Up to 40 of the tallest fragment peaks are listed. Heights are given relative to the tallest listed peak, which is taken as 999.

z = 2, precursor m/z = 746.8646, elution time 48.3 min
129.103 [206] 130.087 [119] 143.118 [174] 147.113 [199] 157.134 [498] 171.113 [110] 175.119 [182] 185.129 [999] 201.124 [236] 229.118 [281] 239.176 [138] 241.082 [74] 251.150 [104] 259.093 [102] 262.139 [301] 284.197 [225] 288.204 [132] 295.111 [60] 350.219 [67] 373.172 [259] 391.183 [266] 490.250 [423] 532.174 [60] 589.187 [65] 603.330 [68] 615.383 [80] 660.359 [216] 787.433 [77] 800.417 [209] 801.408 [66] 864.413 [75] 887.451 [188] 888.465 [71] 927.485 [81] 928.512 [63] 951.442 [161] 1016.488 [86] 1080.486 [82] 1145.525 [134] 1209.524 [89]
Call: LAVEESGM[Oxidation]GIVEDK
How sure: high
Not ruled out: n/a
Formula: C62H105N15O25S | Calculated monoisotopic mass: 1491.7127 Da | Precursor error: +1.3 ppm | Matched intensity: 82% | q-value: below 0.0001 | From protein: Aldehyde-alcohol dehydrogenase (adhE, B4EXR9) | Residues: 52-65 | Protein's organism: Proteus mirabilis | Observed mass: 1491.715 Da
Peak assignments: 129.103 y_1-H2O; 130.087 y_1-NH3; 143.118 internal AV-CO; 147.113 y_1; 157.134 a_2; 171.113 internal AV; 185.129 b_2; 201.124 internal VE-CO; 229.118 internal VE; 241.082 internal EE-H2O; 259.093 internal EE; 262.139 y_2; 284.197 b_3; 373.172 y_3-H2O; 391.183 y_3; 490.250 y_4; 603.330 y_5; 660.359 y_6; 800.417 y_8-CH4SO; 864.413 y_8; 887.451 y_9-CH4SO; 951.442 y_9; 1016.488 y_10-CH4SO; 1080.486 y_10; 1145.525 y_11-CH4SO; 1209.524 y_11

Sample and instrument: The study's record names Candida albicans and Proteus mirabilis HI4320. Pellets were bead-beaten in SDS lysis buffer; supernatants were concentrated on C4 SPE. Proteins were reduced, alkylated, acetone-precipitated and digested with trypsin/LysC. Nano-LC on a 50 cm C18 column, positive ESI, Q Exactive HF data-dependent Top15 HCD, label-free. Digest: trypsin. Which instrument? Q Exactive HF.